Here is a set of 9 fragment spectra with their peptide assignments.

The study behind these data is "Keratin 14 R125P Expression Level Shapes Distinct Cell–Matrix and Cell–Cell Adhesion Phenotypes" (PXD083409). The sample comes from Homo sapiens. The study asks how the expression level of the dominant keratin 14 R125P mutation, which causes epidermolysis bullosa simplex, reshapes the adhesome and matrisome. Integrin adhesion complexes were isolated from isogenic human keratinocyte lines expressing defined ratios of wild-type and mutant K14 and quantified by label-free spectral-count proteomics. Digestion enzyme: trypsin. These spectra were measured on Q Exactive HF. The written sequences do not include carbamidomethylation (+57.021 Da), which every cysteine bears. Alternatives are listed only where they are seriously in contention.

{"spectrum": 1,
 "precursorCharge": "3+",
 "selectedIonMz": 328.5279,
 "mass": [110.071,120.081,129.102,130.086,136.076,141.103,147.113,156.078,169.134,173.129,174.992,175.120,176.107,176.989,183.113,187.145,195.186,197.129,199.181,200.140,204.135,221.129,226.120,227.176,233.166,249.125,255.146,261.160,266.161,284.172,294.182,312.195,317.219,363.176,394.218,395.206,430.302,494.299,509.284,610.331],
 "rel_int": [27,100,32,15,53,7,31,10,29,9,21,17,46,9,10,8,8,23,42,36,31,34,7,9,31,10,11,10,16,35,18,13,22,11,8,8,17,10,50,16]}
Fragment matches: 147.113 [y1 +K], 284.172 [y2 +H], 509.284 [y4 +PQ], 255.146 [y4 2+], 610.331 [y5 +T], 227.176 [b2 +LL], 129.102 [y1-H2O], 130.086 [y1-NH3], 266.161 [y2-H2O], 394.218 [y3-H2O], 395.206 [y3-NH3], 199.181 [a2], 363.176 [PQH internal], 110.071 [immonium H], 120.081 [immonium F]
Candidate peptides:
1. LLFTPQHK (confidence 0.99)
Chemical formula: C47H74N12O11
Protein: Fermitin family homolog 1 (FERMT1, Q9BQL6)

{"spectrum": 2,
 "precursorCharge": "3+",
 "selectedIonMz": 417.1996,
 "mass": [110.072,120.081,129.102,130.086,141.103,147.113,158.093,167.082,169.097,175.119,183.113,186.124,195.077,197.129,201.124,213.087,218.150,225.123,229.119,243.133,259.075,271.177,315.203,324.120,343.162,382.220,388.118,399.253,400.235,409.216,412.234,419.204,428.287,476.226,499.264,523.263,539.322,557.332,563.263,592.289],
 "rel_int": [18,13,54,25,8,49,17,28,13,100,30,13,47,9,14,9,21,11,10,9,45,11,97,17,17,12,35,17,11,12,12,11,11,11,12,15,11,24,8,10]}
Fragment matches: 175.119 [y1 +R], 419.204 [y3 +PM[Oxidation]], 476.226 [y4 +G], 563.263 [y5 +S], 229.119 [b2 +VE], 343.162 [b3 +N], 158.093 [y1-NH3], 412.234 [y4-CH4SO], 499.264 [y5-CH4SO], 201.124 [a2]
Candidate peptides:
1. VENVASSSGPM[Oxidation]R (confidence 0.99)
Chemical formula: C49H84N16O20S
Protein: Laminin subunit beta-3 (LAMB3, Q13751)

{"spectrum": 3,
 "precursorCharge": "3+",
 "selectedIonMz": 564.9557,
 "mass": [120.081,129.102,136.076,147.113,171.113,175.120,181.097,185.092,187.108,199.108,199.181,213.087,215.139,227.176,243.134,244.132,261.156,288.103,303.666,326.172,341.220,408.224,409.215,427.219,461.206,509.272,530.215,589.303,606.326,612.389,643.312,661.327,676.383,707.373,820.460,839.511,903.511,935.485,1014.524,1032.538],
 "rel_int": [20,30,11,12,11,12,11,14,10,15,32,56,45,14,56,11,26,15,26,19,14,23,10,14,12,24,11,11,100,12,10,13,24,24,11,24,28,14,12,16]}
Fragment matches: 147.113 [y1 +K], 261.156 [y2 +N], 408.224 [y3 +F], 509.272 [y4 +T], 606.326 [y5 +P], 303.666 [y5 2+], 707.373 [y6 +T], 820.460 [y7 +L], 935.485 [y8 +D], 1032.538 [y9 +P], 243.134 [b2 +LE], 461.206 [b4 +MS], 661.327 [b6 +SL], 129.102 [y1-H2O], 244.132 [y2-NH3], 589.303 [y5-NH3], 1014.524 [y9-H2O], 643.312 [b6-H2O], 215.139 [a2], 171.113 [TP-CO internal], 181.097 [TP-H2O internal], 185.092 [PD-CO internal], 199.108 [TP internal], 213.087 [PD internal], 326.172 [LPD internal], 427.219 [PDLT internal], 120.081 [immonium F]
Candidate peptides:
1. LEMSSLPDLTPTFNK (confidence 0.99)
Chemical formula: C75H121N17O25S
Protein: Laminin subunit beta-3 (LAMB3, Q13751)

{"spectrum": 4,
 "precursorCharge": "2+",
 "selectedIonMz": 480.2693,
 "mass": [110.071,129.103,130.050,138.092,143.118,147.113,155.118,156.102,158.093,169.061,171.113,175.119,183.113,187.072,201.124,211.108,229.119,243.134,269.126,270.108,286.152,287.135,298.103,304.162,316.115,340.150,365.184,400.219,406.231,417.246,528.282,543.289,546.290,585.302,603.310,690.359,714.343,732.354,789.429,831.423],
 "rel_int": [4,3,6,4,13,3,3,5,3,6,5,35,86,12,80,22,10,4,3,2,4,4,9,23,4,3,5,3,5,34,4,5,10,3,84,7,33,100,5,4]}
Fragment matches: 147.113 [y1 +K], 406.231 [y4 +TGT], 543.289 [y5 +H], 690.359 [y6 +F], 789.429 [y7 +V], 171.113 [b2 +GL], 417.246 [b4 +VF], 129.103 [y1-H2O], 143.118 [a2], 110.071 [immonium H]
Candidate peptides:
1. GLVFHTGTK (confidence 0.90)
Chemical formula: C44H70N12O12
Protein: Laminin subunit alpha-3 (LAMA3, Q16787)

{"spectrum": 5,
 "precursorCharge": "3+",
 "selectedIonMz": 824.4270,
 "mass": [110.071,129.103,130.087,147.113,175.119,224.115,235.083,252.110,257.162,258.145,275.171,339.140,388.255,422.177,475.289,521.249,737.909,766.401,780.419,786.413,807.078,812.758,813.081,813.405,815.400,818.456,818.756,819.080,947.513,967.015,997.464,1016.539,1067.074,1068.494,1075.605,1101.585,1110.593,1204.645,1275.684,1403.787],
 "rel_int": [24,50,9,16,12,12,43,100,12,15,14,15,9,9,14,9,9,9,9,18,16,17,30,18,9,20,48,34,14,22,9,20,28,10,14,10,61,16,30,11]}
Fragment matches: 147.113 [y1 +K], 275.171 [y2 +Q], 388.255 [y3 +L], 475.289 [y4 +S], 818.456 [y7 +TEL], 947.513 [y8 +E], 1075.605 [y9 +K], 1204.645 [y10 +E], 1275.684 [y11 +A], 1403.787 [y12 +K], 737.909 [y13 2+ +A], 967.015 [y17 2+], 1016.539 [y18 2+ +V], 1067.074 [y19 2+ +T], 1110.593 [y20 2+ +S], 786.413 [y21 3+ +H], 252.110 [b2 +NH], 339.140 [b3 +S], 997.464 [b9], 1068.494 [b10 +A], 129.103 [y1-H2O], 130.087 [y1-NH3], 257.162 [y2-H2O], 258.145 [y2-NH3], 1101.585 [y20-H2O 2+], 235.083 [b2-NH3], 422.177 [b4-H2O], 521.249 [b5-H2O], 224.115 [a2], 818.756 [p-NH3 3+], 110.071 [immonium H]
Candidate peptides:
1. NHSTVTVEEAKAEKETELSLQK (confidence 0.99)
Chemical formula: C104H175N29O40
Protein: Tripartite motif-containing protein 29 (TRIM29, Q14134)

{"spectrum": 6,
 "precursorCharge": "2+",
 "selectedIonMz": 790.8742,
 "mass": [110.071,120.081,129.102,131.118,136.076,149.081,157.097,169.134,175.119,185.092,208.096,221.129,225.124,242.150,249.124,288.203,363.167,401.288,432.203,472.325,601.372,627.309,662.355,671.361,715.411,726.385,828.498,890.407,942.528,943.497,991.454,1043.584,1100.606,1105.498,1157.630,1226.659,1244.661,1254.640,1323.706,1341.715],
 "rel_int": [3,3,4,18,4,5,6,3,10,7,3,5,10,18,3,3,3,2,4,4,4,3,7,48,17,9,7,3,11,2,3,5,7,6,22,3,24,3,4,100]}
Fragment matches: 175.119 [y1 +R], 432.203 [y3 +PC], 890.407 [y7], 991.454 [y8 +T], 1105.498 [y9 +N], 249.124 [b2 +TF], 363.167 [b3 +N], 221.129 [a2], 120.081 [immonium F]
Candidate peptides:
1. TFNLNTTEVEPCR (confidence 0.90)
Chemical formula: C66H105N19O24S
Protein: Laminin subunit alpha-3 (LAMA3, Q16787)

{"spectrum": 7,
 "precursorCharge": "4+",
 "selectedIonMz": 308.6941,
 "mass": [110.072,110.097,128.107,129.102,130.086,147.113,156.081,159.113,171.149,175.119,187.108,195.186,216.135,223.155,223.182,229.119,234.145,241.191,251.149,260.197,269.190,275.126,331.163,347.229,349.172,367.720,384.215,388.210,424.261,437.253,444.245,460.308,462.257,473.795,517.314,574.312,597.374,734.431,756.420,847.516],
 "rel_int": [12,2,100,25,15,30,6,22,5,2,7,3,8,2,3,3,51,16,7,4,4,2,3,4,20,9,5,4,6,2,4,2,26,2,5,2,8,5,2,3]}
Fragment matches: 147.113 [y1 +K], 260.197 [y2 +I], 347.229 [y3 +S], 460.308 [y4 +L], 597.374 [y5 +H], 734.431 [y6 +H], 367.720 [y6 2+], 847.516 [y7 +L], 424.261 [y7 2+], 473.795 [y8 2+ +V], 517.314 [y9 2+ +S], 129.102 [y1-H2O], 130.086 [y1-NH3], 171.149 [a2], 388.210 [LHH internal], 437.253 [SVLH internal], 110.072 [immonium H]
Candidate peptides:
1. VVSVLHHLSIK (confidence 0.99)
Chemical formula: C57H98N16O14
Protein: Liprin-beta-1 (PPFIBP1, Q86W92)

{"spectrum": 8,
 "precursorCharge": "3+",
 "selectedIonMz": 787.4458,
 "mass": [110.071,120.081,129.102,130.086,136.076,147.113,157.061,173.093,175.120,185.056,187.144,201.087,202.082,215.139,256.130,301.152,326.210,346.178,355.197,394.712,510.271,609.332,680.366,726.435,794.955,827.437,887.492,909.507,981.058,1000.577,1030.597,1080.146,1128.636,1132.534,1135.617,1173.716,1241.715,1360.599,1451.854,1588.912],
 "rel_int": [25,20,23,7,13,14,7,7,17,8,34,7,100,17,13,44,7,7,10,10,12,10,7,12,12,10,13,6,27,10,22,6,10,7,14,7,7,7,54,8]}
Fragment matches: 175.120 [y1 +R], 394.712 [y6 2+], 887.492 [y7 +V], 1000.577 [y8 +L], 1128.636 [y9 +Q], 1241.715 [y10 +L], 1451.854 [y12 +PL], 726.435 [y12 2+], 1588.912 [y13 +H], 794.955 [y13 2+], 981.058 [y17 2+], 1030.597 [y18 2+ +V], 1080.146 [y19 2+ +V], 202.082 [b2 +SN], 301.152 [b3 +V], 185.056 [b2-NH3], 110.071 [immonium H]
Candidate peptides:
1. SNVVSSVVHPLLQLVPHLHER (confidence 0.99)
Chemical formula: C106H174N32O29
Protein: Neuromedin-U (NMU, P48645)

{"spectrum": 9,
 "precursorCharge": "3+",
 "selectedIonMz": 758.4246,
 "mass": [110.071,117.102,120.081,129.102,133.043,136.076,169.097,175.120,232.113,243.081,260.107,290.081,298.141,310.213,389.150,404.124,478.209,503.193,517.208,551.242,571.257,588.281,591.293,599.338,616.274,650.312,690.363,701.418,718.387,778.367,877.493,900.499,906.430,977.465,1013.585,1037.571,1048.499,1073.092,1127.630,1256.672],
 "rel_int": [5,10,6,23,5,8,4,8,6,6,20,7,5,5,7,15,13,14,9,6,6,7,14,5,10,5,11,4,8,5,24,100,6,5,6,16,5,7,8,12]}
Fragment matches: 175.120 [y1 +R], 877.493 [y7], 1037.571 [y19 2+], 1073.092 [y20 2+ +A], 599.338 [b12 2+], 120.081 [immonium F]
Candidate peptides:
1. KAPPRPGPVPEAAQPFLFTPR (confidence 0.90)
Chemical formula: C107H165N29O26
Protein: Myosin-14 (MYH14, Q7Z406)